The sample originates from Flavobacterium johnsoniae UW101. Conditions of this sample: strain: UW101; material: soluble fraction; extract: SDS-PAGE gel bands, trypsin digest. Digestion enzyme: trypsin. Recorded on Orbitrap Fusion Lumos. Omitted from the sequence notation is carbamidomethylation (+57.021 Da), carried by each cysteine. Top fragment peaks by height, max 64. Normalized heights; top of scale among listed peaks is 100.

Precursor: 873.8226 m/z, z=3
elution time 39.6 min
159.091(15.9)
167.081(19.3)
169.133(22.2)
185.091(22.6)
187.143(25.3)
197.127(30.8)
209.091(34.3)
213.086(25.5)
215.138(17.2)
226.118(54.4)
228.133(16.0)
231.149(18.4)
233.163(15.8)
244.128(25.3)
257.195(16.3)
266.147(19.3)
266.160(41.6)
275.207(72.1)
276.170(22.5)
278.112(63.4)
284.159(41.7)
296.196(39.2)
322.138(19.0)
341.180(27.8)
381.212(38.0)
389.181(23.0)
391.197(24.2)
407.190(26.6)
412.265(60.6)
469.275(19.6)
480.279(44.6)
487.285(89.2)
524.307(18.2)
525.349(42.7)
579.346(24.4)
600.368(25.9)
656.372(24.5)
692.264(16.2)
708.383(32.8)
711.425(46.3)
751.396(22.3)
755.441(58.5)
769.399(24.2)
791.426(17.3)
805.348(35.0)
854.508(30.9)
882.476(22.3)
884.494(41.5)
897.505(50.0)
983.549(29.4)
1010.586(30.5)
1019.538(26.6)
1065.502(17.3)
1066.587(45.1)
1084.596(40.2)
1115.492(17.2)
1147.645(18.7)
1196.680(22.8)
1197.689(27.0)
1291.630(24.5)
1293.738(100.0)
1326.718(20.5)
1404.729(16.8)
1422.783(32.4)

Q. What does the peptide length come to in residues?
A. 22 residues.

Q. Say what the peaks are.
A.
159.091,imm(W)
257.195,y2-H2O
266.147,internal-SPV-H2O
275.207,y2
276.170,b2
284.159,internal-SPV
296.196,internal-PVV
381.212,internal-PSPV
412.265,y3
480.279,internal-PSPVV
524.307,internal-PVVVE
525.349,y4
579.346,internal-PSPVVV
656.372,b6
711.425,y5
755.441,b7
769.399,internal-PSVLWW
854.508,b8
897.505,y6
983.549,b9
1010.586,y7
1066.587,b10-H2O
1084.596,b10
1196.680,y9
1197.689,b11
1293.738,y10
1326.718,b12
1422.783,y11

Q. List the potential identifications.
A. KFPSPVVVETIEPSVLWWIHKK 99%
Probable co-eluting peptide: DKYNLISAYFIEYDHFIPDKK, charge 3, m/z 873.77; its peaks: b2 244.128, b3 407.190, y4 487.285, y5 600.368, y7 884.494, y10 1291.630